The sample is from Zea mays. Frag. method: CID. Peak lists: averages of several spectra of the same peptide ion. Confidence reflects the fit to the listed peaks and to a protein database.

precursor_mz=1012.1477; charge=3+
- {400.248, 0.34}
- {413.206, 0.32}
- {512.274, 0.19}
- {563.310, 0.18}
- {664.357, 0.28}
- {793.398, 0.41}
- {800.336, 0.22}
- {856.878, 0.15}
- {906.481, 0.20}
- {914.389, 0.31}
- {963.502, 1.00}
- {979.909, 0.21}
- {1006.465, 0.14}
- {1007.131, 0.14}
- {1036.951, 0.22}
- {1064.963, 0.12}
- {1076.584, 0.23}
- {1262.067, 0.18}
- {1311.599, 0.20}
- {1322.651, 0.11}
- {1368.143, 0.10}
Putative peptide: NNAIVC(cam)N(deam)IGHFDNEIDMLGLETYPGVK
Reliability: low
Not ruled out: NNAIVC(cam)NIGHFDN(deam)EIDMLGLETYPGVK (low)
Positional isomers that this scan does not fully resolve.
Fragment matches (first sequence): 400.248 is y4, 563.310 is y5, 664.357 is y6, 793.398 is y7, 906.481 is y8, 963.502 is y9, 1076.584 is y10, 1322.651 is y12, 1262.067 is y22++, 1311.599 is y23++, 1368.143 is y24++, 413.206 is b4, 512.274 is b5, 800.336 is b14++, 856.878 is b15++, 914.389 is b16++, 979.909 is b17++, 1064.963 is b19++, 1006.465 is parent-NH3+++